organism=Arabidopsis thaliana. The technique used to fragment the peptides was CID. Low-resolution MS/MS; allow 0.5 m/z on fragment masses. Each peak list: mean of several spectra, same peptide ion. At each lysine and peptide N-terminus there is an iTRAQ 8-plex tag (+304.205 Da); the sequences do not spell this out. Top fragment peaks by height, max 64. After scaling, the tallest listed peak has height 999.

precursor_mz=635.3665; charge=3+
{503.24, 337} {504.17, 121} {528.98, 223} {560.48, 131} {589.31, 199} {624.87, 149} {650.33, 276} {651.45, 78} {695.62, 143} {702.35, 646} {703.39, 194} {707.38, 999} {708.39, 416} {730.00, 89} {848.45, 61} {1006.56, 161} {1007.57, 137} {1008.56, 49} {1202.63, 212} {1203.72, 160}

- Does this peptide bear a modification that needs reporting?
  No modifications to list.

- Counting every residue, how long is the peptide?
  Number of residues: 14.

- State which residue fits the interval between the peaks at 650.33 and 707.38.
  The peaks are 57.05 apart, matching glycine (G) with residue mass 57.02.

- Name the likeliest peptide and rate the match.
  FHLPVWLGFGSAIR
Confidence in the match: almost certain

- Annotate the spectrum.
  y(5) 503.24, y(5) iso1 504.17, b(2) 589.31, y(6) 650.33, y(6) iso1 651.45, b(3) 702.35, b(3) iso1 703.39, y(7) 707.38, y(7) iso1 708.39, b(10)++ 730.00, y(9) 1006.56, y(11) 1202.63, y(11) iso1 1203.72